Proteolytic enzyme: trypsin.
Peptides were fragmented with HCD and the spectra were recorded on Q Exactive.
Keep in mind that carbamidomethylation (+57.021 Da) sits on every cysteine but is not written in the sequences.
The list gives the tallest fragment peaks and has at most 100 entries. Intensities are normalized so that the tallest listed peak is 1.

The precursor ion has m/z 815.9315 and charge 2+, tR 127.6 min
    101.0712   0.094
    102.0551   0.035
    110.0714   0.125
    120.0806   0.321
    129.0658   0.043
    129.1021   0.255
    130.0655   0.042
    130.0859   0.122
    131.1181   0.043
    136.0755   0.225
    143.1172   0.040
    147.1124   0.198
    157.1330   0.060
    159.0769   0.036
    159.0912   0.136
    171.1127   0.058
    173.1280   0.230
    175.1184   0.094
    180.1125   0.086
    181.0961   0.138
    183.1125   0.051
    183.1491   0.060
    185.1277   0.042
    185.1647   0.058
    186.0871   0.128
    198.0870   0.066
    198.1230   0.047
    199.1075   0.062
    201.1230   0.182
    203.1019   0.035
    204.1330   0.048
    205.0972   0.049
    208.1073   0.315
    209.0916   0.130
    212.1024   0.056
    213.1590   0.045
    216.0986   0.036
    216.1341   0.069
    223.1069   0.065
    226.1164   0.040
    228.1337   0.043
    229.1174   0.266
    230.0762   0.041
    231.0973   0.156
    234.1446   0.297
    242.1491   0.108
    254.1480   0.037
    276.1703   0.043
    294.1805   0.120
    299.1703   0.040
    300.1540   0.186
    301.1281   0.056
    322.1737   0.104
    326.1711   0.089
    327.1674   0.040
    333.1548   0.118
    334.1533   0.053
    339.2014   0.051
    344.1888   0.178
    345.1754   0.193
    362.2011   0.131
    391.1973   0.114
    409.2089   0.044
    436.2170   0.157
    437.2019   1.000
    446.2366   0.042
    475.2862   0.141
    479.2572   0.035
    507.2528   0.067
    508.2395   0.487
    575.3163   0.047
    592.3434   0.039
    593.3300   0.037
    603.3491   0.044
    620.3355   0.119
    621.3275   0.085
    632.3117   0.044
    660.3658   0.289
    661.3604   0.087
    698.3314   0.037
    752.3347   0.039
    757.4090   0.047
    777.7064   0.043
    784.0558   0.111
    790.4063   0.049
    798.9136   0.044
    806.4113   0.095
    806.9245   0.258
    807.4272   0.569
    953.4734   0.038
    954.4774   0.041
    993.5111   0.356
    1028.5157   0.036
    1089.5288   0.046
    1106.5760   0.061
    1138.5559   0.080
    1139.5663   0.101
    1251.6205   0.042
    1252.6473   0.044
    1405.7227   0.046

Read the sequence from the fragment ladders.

Charge 2+ and m/z 815.9315 put the neutral mass of the precursor at 1629.848 Da.

Stepping through the y ions from the C-terminus, beginning from water plus a proton (19.018):
y1 147.1124: +128.0946 = K
y2 234.1446: +87.0322 = S
y3 362.2011: +128.0565 = Q
y4 475.2862: +113.0851 = L/I
y5 603.3491: +128.0629 = Q
y6 660.3658: +57.0167 = G
y7 807.4272: +147.0614 = F
y8 993.5111: +186.0839 = W
What remains between the final y ion and the whole peptide (MH+)? 637.34 = residues left unassigned

b series, N-terminal residue first, counted from a proton (1.007):
b2 226.1164: +225.1091 = a mass that would fit P + Q
b3 339.2014: +113.0850 = L/I
b? 1028.5157: +689.3143 = residues left unassigned

Given the precursor mass, the b ion at 339.2014 and the y ion at 993.5111 break bonds that are 299.15 apart: a mass that would fit L/I + W

So far the sequence reads <gap 225.1091>L<gap 299.15>WFGQLQSK, with masses in place of the unread parts. L stands for leucine or isoleucine, which have the same mass.

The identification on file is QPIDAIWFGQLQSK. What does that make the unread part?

The gap of 225.1091 is QP, calculated 225.111.
The gap of 299.15 is DAI, calculated 299.148.
Whole peptide: calculated 1629.851 Da, measured 1629.848.

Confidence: 99%
Annotated peaks:
| m/z | ion |
|---|---|
| 147.1124 | y1 |
| 234.1446 | y2 |
| 362.2011 | y3 |
| 475.2862 | y4 |
| 603.3491 | y5 |
| 660.3658 | y6 |
| 807.4272 | y7 |
| 993.5111 | y8 |
| 226.1164 | b2 |
| 339.2014 | b3 |
| 1028.5157 | b9 |
| 129.1021 | y1-H2O |
| 130.0859 | y1-NH3 |
| 216.1341 | y2-H2O |
| 344.1888 | y3-H2O |
| 345.1754 | y3-NH3 |
| 790.4063 | y7-NH3 |
| 208.1073 | b2-H2O |
| 209.0916 | b2-NH3 |
| 322.1737 | b3-NH3 |
| 436.2170 | b4-H2O |
| 437.2019 | b4-NH3 |
| 507.2528 | b5-H2O |
| 508.2395 | b5-NH3 |
| 620.3355 | b6-H2O |
| 621.3275 | b6-NH3 |
| 806.4113 | b7-H2O |
| 953.4734 | b8-H2O |
| 954.4774 | b8-NH3 |
| 1138.5559 | b10-H2O |
| 101.0712 | a1 |
| 198.1230 | a2 |
| 806.9245 | parent-H2O 2+ |
| 157.1330 | internal AI-CO |
| 185.1277 | internal AI |
| 186.0871 | internal GQ |
| 198.0870 | internal QS-H2O |
| 201.1230 | internal ID-CO |
| 205.0972 | internal FG |
| 216.0986 | internal QS |
| 229.1174 | internal ID |
| 242.1491 | internal QL |
| 299.1703 | internal GQL |
| 300.1540 | internal IDA |
| 326.1711 | internal PID |
| 333.1548 | internal FGQ |
| 334.1533 | internal WF |
| 446.2366 | internal FGQL |
| 120.0806 | immonium F |
| 159.0912 | immonium W |
| 1139.5663 | b10-H2O M+1 |